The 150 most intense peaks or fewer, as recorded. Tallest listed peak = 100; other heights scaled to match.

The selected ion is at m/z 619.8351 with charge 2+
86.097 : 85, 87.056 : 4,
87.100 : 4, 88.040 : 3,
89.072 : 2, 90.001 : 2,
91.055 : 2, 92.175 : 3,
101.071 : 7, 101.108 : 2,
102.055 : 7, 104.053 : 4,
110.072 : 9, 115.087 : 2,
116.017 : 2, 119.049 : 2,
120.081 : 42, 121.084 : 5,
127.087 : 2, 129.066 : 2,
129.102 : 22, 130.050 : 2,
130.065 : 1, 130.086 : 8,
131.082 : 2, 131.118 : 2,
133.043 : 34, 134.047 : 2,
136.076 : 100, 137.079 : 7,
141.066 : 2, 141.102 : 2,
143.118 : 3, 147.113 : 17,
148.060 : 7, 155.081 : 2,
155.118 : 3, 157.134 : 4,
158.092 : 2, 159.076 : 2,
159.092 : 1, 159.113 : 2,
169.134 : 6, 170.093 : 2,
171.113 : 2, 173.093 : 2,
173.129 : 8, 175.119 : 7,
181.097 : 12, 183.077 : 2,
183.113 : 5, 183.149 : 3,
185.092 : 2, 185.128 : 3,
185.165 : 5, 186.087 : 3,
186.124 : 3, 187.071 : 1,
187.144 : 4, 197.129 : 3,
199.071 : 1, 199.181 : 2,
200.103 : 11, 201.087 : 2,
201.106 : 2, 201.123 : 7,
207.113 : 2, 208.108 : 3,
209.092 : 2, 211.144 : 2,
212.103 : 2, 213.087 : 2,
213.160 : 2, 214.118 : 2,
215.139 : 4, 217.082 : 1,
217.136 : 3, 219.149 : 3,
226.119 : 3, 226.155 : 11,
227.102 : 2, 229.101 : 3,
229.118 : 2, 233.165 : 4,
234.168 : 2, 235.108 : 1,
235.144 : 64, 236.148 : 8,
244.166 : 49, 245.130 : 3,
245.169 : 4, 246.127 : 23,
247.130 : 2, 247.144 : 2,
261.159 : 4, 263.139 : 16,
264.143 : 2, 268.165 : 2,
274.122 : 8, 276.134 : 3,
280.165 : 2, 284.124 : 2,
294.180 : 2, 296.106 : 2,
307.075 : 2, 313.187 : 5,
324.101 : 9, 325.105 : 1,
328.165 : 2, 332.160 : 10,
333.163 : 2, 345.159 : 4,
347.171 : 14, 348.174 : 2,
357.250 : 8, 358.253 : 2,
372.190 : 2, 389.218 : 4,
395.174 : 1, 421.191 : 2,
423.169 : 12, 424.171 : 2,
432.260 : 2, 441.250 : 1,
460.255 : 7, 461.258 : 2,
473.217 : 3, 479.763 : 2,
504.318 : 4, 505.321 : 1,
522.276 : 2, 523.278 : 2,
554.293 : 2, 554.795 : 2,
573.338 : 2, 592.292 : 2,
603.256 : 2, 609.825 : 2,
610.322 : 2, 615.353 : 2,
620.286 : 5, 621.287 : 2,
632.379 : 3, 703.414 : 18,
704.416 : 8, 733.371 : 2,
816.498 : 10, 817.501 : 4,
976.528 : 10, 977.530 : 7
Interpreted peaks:
| m/z | ion |
|---|---|
| 147.113 | y1 |
| 244.166 | y2 |
| 357.250 | y3 |
| 504.318 | y4 |
| 632.379 | y5 |
| 703.414 | y6 |
| 816.498 | y7 |
| 976.528 | y8 |
| 263.139 | b2 |
| 423.169 | b3 |
| 129.102 | y1-H2O |
| 130.086 | y1-NH3 |
| 226.155 | y2-H2O |
| 615.353 | y5-NH3 |
| 245.130 | b2-H2O |
| 235.144 | a2 |
| 395.174 | a3 |
| 157.134 | IA-CO internal |
| 183.149 | LP-CO internal |
| 185.128 | IA internal |
| 200.103 | AQ internal |
| 211.144 | LP internal |
| 233.165 | FL-CO internal |
| 246.127 | C(+57.02)I-CO internal |
| 261.159 | FL internal |
| 274.122 | C(+57.02)I internal |
| 276.134 | QF internal |
| 296.106 | YC(+57.02)-CO internal |
| 313.187 | IAQ internal |
| 324.101 | YC(+57.02) internal |
| 345.159 | C(+57.02)IA internal |
| 347.171 | AQF internal |
| 389.218 | QFL internal |
| 460.255 | IAQF internal |
| 473.217 | C(+57.02)IAQ internal |
| 86.097 | imm. L/I |
| 101.071 | imm. Q |
| 101.108 | imm. K |
| 120.081 | imm. F |
| 133.043 | imm. C(cam) |
| 136.076 | imm. Y |
| 87.100 | imm. L/I iso1 |
| 121.084 | imm. F iso1 |
| 134.047 | imm. C(cam) iso1 |
| 137.079 | imm. Y iso1 |
| 201.106 | AQ internal iso1 |
| 234.168 | FL-CO internal iso1 |
| 236.148 | a2 iso1 |
| 245.169 | y2 iso1 |
| 247.130 | C(+57.02)I-CO internal iso1 |
| 264.143 | b2 iso1 |
| 325.105 | YC(+57.02) internal iso1 |
| 348.174 | AQF internal iso1 |
| 358.253 | y3 iso1 |
| 424.171 | b3 iso1 |
| 461.258 | IAQF internal iso1 |
| 505.321 | y4 iso1 |
| 704.416 | y6 iso1 |
| 817.501 | y7 iso1 |
| 977.530 | y8 iso1 |
Best hit: VYC(+57.02)IAQFLPK, 99%
Modifications: carbamidomethylation on C3 | Calculated monoisotopic mass: 1237.6529 Da | Precursor error: +2.2 ppm | Intensity explained: 74% | Bond coverage: 8 of 9 | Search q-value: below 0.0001 | Source protein: Antibiotic biosynthesis monooxygenase (VSAL_I0932, B6EIA6) | Position in protein: 5-14 | Species: Aliivibrio salmonicida | Observed mass: 1237.656 Da

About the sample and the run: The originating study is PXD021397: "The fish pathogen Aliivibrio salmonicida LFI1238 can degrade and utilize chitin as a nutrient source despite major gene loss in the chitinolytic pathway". Taxon: Aliivibrio salmonicida LFI1238. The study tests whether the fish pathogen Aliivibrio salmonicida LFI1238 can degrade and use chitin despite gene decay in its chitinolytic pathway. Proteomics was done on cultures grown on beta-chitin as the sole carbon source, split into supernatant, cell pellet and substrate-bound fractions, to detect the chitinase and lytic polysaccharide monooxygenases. Experimental condition: strain: LFI1238; medium: minimal medium with 1% beta-chitin as sole carbon source; time: mid-exponential phase. Digestion of the proteins employed trypsin. The measurements used Q Exactive as the mass spectrometer and HCD for fragmentation.